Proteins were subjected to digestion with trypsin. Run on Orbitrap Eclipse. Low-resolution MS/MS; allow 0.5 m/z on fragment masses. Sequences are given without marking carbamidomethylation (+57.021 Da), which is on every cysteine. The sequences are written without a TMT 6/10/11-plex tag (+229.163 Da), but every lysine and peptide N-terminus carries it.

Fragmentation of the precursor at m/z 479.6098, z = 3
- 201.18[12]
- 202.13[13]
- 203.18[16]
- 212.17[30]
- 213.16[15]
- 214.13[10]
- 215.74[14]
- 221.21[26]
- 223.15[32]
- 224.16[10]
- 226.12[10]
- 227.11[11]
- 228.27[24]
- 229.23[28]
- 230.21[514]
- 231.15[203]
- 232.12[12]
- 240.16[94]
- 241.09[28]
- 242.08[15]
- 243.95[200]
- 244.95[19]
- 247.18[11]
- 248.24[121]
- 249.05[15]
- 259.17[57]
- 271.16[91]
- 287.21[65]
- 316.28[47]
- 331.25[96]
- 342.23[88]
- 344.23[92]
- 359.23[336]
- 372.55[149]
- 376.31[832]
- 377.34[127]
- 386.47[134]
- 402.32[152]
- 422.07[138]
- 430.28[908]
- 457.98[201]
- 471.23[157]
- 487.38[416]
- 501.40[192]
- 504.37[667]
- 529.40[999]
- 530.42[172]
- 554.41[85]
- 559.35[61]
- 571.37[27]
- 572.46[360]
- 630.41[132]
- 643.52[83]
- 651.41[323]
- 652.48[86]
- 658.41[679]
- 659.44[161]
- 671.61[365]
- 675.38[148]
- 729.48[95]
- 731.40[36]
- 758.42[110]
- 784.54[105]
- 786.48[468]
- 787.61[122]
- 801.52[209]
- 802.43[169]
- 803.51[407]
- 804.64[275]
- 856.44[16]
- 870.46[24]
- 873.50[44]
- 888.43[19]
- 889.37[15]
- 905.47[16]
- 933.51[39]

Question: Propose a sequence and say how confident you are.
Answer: EAVEQFQK (99%)

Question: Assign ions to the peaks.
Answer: 376.31 = y1, 504.37 = y2, 651.41 = y3, 359.23 = b1, 430.28 = b2, 529.40 = b3, 658.41 = b4, 786.48 = b5, 933.51 = b6, 487.38 = y2-NH3, 331.25 = a1, 402.32 = a2, 501.40 = a3, 377.34 = y1 iso1, 530.42 = b3 iso1, 652.48 = y3 iso1, 659.44 = b4 iso1, 787.61 = b5 iso1

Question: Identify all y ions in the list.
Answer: y1, y2 and y3.

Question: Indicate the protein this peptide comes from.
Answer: Apolipoprotein A-IV (Apoa4, P06728), residues 44 to 51.

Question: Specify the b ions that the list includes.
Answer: b1, b2, b3, b4, b5 and b6.